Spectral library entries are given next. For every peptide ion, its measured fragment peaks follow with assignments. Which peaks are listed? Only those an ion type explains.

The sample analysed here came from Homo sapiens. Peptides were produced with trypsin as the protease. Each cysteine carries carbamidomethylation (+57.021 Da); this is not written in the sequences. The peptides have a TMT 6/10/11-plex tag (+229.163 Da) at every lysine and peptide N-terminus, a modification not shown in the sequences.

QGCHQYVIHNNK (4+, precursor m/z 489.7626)
101.071 56 immonium Q
110.072 999 immonium H
133.044 19 immonium C(cam)
136.076 52 immonium Y
230.170 321 cleaved tag
251.148 25 internal-IH
252.109 37 internal-HN
264.134 25 internal-QY-CO
266.125 13 internal-HQ
292.129 30 internal-QY
330.234 24 a(1)
356.673 29 b(4)(2+)
358.229 74 b(1)
362.699 23 y(4)-NH3(2+)
371.213 33 y(4)(2+)
376.276 100 y(1)
391.198 22 internal-QYV
415.250 80 b(2)
420.703 152 b(5)(2+)
473.291 34 y(2)-NH3
493.719 11 b(6)-NH3(2+)
502.234 84 b(6)(2+)
547.286 138 a(3)
551.771 37 b(7)(2+)
575.281 168 b(3)
587.333 51 y(3)-NH3
604.363 180 y(3)
684.347 42 a(4)
712.336 82 b(4)
724.389 29 y(4)-NH3
741.420 50 y(4)
840.397 13 b(5)
854.508 10 y(5)
1102.537 10 b(7)
How sure: firm, 99%

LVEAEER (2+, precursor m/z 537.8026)
102.055 166 immonium E
112.087 139 immonium R-NH3
158.092 185 y(1)-NH3
175.119 736 y(1)
201.086 31 internal-EA
230.170 999 cleaved tag
287.134 124 y(2)-NH3
304.162 727 y(2)
315.260 201 a(1)
343.254 310 b(1)
414.329 35 a(2)
442.323 236 b(2)
504.243 130 y(4)
543.367 47 a(3)
571.366 501 b(3)
614.404 38 a(4)
633.282 43 y(5)
642.405 333 b(4)
732.352 122 y(6)
743.456 154 a(5)
771.448 314 b(5)
How sure: good, 95%

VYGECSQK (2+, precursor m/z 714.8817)
230.170 999 cleaved tag
301.242 370 a(1)
329.239 260 b(1)
376.274 178 y(1)
591.373 52 y(3)
751.396 98 y(4)
838.407 65 b(5)
937.461 66 y(6)
1100.521 282 y(7)
How sure: firm, 98%

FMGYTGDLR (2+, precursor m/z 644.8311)
158.092 67 y(1)-NH3
175.119 567 y(1)
230.170 296 cleaved tag
271.177 73 y(2)-NH3
288.203 999 y(2)
377.239 110 b(1)
565.302 91 b(3)
728.368 88 b(4)
1001.463 199 b(7)
How sure: firm, 99%